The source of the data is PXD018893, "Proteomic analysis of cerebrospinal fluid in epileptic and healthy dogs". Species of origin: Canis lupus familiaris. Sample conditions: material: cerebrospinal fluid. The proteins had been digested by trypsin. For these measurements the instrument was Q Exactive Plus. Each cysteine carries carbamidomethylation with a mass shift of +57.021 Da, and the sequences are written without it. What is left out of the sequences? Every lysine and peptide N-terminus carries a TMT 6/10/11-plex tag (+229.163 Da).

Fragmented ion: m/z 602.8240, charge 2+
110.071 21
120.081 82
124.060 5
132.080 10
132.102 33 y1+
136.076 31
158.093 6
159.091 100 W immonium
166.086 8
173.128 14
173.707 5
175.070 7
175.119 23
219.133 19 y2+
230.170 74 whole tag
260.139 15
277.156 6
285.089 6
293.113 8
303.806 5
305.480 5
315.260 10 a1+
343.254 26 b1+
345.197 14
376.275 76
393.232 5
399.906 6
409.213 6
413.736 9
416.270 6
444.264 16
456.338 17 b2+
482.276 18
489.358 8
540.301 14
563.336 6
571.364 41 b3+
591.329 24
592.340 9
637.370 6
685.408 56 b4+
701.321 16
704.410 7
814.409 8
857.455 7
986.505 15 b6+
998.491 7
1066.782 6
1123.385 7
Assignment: LLDNWDSL
Reliability: 0.99
Modified residues: only the fixed ones
Formula: C52[13C]4H86N11[15N]O17
Theoretical neutral mass: 1203.6338 Da
Precursor mass error: -0.3 ppm
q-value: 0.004
Source protein: Apolipoprotein A-I (APOA1, P02648)
Taxon: Canis lupus
Precursor neutral mass: 1203.633 Da